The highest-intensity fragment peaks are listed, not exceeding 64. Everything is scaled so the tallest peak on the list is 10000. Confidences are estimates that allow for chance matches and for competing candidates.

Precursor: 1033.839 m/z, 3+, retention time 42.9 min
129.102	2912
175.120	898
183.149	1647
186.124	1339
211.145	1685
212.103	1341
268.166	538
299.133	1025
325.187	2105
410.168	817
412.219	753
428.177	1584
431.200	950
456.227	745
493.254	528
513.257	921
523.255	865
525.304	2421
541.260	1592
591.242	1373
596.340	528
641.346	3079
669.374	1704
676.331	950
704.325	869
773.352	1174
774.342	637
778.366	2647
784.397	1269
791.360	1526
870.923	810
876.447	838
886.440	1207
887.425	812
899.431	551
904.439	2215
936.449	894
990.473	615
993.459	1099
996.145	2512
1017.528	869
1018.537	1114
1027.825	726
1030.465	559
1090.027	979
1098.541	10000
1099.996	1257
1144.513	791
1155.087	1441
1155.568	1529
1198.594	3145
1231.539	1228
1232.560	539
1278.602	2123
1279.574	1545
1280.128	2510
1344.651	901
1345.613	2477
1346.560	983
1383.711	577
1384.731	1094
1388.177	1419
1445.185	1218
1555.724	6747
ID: LPNSEYSLPLNMGKPINSNMDDFSFIR, probability 0.98
Molecular formula: C137H211N35O43S2 | Calculated monoisotopic mass: 3098.4841 Da | Matched intensity: 75% | Backbone bonds with an ion: 19 of 26 | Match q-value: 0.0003 | Protein: OmpA/MotB domain protein (Celly_3258, F0RF59) | Protein positions: 362-388 | Protein's organism: Cellulophaga lytica | Observed mass: 3098.495 Da
Marked peaks:
* 175.120 = y1
* 183.149 = a2
* 186.124 = internal GK
* 211.145 = b2
* 212.103 = internal PN
* 299.133 = internal PNS
* 325.187 = b3
* 412.219 = b4
* 428.177 = internal PNSE
* 456.227 = internal PLNM
* 523.255 = b5-H2O
* 541.260 = b5
* 591.242 = internal PNSEY
* 641.346 = internal PLNMGK
* 669.374 = y5
* 676.331 = a6
* 704.325 = b6
* 773.352 = b7-H2O
* 774.342 = b7-NH3
* 778.366 = y13++
* 784.397 = y6
* 791.360 = b7
* 870.923 = y15++
* 876.447 = a8
* 886.440 = b8-H2O
* 887.425 = b8-NH3
* 899.431 = y7
* 904.439 = b8
* 936.449 = y16++
* 993.459 = y17++
* 996.145 = y26+++
* 1027.825 = parent-H2O+++
* 1030.465 = y8
* 1090.027 = y19-NH3++
* 1098.541 = y19++
* 1144.513 = y9
* 1155.087 = y20++
* 1198.594 = y21++
* 1231.539 = y10
* 1280.128 = y22++
* 1344.651 = y23++
* 1388.177 = y24++
* 1445.185 = y25++
* 1555.724 = y13

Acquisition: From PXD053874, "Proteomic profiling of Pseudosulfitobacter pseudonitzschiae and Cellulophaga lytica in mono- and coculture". Species listed for the study: Cellulophaga lytica and Pseudosulfitobacter pseudonitzschiae. Experimental condition: material: cells from agar colonies; medium: RMAR agar (1.2% agar). The protease here was trypsin. MS instrument: Orbitrap Exploris 480 | fragmentation: HCD.